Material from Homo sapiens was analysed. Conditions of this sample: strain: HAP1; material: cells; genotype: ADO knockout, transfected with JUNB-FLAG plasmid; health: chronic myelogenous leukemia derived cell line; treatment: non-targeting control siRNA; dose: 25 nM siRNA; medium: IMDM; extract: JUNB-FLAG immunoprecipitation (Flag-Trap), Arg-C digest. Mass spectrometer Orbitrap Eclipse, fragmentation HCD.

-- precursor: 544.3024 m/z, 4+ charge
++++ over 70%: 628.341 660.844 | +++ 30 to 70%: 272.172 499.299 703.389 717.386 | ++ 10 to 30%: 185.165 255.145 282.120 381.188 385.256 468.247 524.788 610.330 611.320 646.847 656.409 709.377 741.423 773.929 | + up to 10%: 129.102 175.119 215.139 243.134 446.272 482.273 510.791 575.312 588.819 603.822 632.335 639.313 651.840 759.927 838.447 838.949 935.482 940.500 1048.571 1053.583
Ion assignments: y1 +R 175.119, y2 +P 272.172, y3 +I 385.256, y4 +N 499.299, y5 +E 628.341, y6 +L 741.423, b3 +SGH 282.120, b4 +V 381.188, b5 2+ +K 255.145, b7 3+ +AF 243.134, b9 +AH 935.482, b9 2+ 468.247, b10 +I 1048.571, b10 2+ 524.788, b11 2+ +T 575.312, b12 2+ +G 603.822, b13 2+ +G 632.335, b14 2+ +G 660.844, b15 2+ +L 717.386, b16 2+ +L 773.929, b17 2+ +E 838.447, y4-NH3 482.273, y5-H2O 610.330, y5-NH3 611.320, b7-H2O 709.377, b14-H2O 2+ 651.840, int. IT 215.139, b17 2+ isotope 838.949
Matches:
#1 SGHVKAFAHITGGGLLENIPR: 0.99
PTMs: none | Molecular formula: C97H156N30O27 | Matched intensity: 83% | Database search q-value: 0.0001 | Taxon: Homo sapiens | Residues the ladder does not order: S1-H3, A6-F7, A8-H9